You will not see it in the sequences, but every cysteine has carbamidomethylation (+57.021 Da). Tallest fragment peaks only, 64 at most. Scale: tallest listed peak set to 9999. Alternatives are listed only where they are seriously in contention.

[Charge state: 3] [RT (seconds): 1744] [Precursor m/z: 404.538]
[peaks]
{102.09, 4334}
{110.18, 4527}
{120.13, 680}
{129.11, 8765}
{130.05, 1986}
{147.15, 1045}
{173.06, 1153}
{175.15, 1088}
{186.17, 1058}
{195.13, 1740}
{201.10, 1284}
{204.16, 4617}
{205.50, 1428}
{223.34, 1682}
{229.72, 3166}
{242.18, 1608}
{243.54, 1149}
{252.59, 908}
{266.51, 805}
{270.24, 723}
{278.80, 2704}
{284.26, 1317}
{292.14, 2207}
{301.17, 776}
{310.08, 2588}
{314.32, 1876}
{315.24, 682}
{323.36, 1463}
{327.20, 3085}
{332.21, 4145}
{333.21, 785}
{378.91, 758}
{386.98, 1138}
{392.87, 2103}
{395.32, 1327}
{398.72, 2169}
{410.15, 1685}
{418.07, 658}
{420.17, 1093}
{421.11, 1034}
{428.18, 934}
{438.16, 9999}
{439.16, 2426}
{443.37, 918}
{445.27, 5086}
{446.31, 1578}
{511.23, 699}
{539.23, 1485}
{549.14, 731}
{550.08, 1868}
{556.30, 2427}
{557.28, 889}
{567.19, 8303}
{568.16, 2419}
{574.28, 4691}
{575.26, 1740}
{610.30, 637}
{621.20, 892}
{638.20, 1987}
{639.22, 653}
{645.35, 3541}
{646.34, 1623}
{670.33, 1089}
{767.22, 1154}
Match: HGDQEAELKGK (99%)
Mods: none; Molecular formula: C50H82N16O19; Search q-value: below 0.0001; From protein: E3 ubiquitin-protein ligase RNF213 (Rnf213, E9Q555); Location: 280-290; Organism: Mus musculus; Measured neutral mass: 1210.592 Da
Annotation: 438.16 -> b4+ | 129.11 -> y1-H2O+ | 567.19 -> b5+ | 445.27 -> y4+ | 574.28 -> y5+ | 204.16 -> y2+ | 110.18 -> imm. H | 332.21 -> y3+ | 645.35 -> y6+ | 310.08 -> b3+ | 439.16 -> b4+ isotope | 568.16 -> b5+ isotope | 398.72 -> p-H2O+++ | 638.20 -> b6+ | 195.13 -> b2+ | 575.26 -> y5+ isotope | 410.15 -> a4+ | 223.34 -> y4++ | 646.34 -> y6+ isotope | 446.31 -> y4+ isotope | 323.36 -> y6++ | 284.26 -> b5++ | 767.22 -> b7+ | 420.17 -> b4-H2O+ | 147.15 -> y1+ | 378.91 -> y7-H2O++ | 549.14 -> b5-H2O+ | 639.22 -> b6+ isotope

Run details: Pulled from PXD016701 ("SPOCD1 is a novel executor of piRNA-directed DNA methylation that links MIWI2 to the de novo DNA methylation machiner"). Organism: Mus musculus. Sample details: material: foetal testis; time: embryonic day 16.5; genotype: Spocd1 HA-tagged (Spocd1HA/+); treatment: benzonase; extract: anti-HA immunoprecipitation. Protease: trypsin. The fragmentation method was HCD, and the measurements were made on Orbitrap Fusion Lumos. The fragment scans are low resolution (about ±0.5 m/z).